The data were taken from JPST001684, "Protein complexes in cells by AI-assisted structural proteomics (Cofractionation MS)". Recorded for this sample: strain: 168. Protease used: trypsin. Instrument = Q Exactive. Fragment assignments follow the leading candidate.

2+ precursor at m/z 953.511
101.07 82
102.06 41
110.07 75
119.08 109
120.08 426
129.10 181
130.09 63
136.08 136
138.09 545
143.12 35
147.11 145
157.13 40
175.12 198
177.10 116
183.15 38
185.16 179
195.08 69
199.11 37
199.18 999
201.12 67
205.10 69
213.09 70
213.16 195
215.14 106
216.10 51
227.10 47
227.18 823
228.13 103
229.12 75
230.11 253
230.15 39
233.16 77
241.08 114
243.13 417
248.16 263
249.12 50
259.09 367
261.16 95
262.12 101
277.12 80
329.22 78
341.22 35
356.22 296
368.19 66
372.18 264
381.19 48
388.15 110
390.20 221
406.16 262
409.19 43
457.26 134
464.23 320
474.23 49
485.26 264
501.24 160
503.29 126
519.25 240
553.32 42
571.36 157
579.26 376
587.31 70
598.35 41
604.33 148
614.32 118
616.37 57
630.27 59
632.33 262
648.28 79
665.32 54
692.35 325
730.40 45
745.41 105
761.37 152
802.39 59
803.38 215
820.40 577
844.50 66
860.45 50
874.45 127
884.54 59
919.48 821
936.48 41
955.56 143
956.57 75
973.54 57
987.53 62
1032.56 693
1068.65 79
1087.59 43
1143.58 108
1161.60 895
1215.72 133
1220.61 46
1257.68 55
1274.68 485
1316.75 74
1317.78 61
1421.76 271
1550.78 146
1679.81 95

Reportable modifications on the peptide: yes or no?
No reportable modification.

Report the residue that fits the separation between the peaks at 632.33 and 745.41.
The distance between the peaks is 113.08, which fits the residue mass of leucine or isoleucine (L/I), 113.08.

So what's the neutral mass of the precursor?
The neutral mass is 1905.007 Da, from (m/z − 1.00728) × 2.

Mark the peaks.
147.11 = y1, 248.16 = y2, 464.23 = y4, 579.26 = y5, 692.35 = y6, 820.40 = y7, 919.48 = y8, 1032.56 = y9, 1161.60 = y10, 1274.68 = y11, 1421.76 = y12, 1550.78 = y13, 1679.81 = y14, 227.18 = b2, 356.22 = b3, 485.26 = b4, 632.33 = b5, 745.41 = b6, 874.45 = b7, 987.53 = b8, 129.10 = y1-H2O, 130.09 = y1-NH3, 230.15 = y2-H2O, 802.39 = y7-H2O, 803.38 = y7-NH3, 1143.58 = y10-H2O, 614.32 = b5-H2O, 199.18 = a2, 457.26 = a4, 604.33 = a5, 185.16 = int LV-CO, 201.12 = int ID-CO, 213.16 = int LV, 215.14 = int LE-CO, 228.13 = int VQ, 229.12 = int ID, 233.16 = int FL-CO, 241.08 = int EE-H2O, 243.13 = int LE, 249.12 = int EF-CO, 259.09 = int EE, 261.16 = int FL, 277.12 = int EF, 341.22 = int LVQ, 388.15 = int EEF-H2O, 390.20 = int EFL, 406.16 = int EEF, 503.29 = int FLEL, 519.25 = int LEEF, 101.07 = imm(Q), 102.06 = imm(E), 120.08 = imm(F)

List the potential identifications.
LLEEFLELVQIDSETK
Reliability: 0.99